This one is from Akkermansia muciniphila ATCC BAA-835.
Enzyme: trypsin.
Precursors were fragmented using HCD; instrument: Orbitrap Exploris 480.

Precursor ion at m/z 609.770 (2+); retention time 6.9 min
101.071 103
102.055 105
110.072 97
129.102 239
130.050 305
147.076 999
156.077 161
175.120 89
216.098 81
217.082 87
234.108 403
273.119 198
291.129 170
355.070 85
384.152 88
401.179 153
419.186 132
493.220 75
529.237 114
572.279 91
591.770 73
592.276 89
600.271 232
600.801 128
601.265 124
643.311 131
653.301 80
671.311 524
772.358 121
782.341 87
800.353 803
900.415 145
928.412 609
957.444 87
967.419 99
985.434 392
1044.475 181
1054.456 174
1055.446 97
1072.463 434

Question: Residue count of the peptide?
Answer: Residues: 11.

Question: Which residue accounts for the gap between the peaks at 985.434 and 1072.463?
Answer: Gap of 87.029 observed, consistent with residue mass 87.032 for serine (S).

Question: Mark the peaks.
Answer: 147.076 y1 +Q, 234.108 y2 +S, 291.129 y3 +G, 419.186 y4 +Q, 529.237 b4, 600.271 b5 +A, 671.311 b6 +A, 800.353 b7 +E, 928.412 b8 +Q, 985.434 b9 +G, 493.220 b9^2, 1072.463 b10 +S, 130.050 y1-NH3, 216.098 y2-H2O, 217.082 y2-NH3, 273.119 y3-H2O, 401.179 y4-H2O, 653.301 b6-H2O, 782.341 b7-H2O, 967.419 b9-H2O, 1054.456 b10-H2O, 1055.446 b10-NH3, 102.055 a1, 572.279 a5, 643.311 a6, 772.358 a7, 900.415 a8, 957.444 a9, 1044.475 a10, 101.071 imm. Q

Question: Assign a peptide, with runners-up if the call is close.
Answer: ERENAAEQGSQ
Certainty: 99%
Close rivals: -